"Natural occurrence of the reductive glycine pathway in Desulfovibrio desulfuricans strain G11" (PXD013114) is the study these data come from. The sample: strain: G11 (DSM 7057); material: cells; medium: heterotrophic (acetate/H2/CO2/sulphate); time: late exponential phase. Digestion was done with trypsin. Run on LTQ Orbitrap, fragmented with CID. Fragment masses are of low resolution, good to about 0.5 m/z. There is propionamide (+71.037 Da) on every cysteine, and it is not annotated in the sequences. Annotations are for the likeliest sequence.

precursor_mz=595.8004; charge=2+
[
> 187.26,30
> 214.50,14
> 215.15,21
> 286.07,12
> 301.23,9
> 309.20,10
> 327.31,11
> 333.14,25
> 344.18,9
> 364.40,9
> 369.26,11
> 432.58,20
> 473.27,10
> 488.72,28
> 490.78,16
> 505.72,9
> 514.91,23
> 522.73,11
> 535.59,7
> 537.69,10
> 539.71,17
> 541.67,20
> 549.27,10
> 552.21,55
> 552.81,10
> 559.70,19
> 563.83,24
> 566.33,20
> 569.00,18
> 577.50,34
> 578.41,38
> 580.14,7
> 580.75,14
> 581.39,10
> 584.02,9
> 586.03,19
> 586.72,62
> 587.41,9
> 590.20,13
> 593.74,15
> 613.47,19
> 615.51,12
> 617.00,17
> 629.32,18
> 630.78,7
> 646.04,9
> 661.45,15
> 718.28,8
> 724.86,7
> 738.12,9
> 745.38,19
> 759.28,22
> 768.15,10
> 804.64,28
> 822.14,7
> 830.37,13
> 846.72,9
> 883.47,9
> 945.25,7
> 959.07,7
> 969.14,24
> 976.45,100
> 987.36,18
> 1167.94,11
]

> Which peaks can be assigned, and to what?
| m/z | ion |
|---|---|
| 333.14 | y(3) +EGK |
| 661.45 | y(6) +QTV |
| 718.28 | y(7) +G |
| 976.45 | y(9) +EE |
| 488.72 | y(9)²⁺ |
| 215.15 | b(2) +TL |
| 344.18 | b(3) +E |
| 473.27 | b(4) +E |
| 759.28 | b(7) +GQT |
| 987.36 | b(9) +VE |
| 187.26 | a(2) |
| 830.37 | y(8)-NH3 or a(8) |
| 586.72 | prec-H2O²⁺ |

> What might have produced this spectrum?
* TLEEGQTVEGK [99%]

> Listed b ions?
b2, b3, b4, b7 and b9.

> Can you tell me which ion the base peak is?
The annotation at m/z 976.45 is y(9), which stands for the last 9 residues (EEGQTVEGK), charge 1+.

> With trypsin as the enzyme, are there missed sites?
Missed cleavages: none.

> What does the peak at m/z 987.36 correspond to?
m/z 987.36 corresponds to b(9), i.e. the first 9 residues (TLEEGQTVE), charge 1+.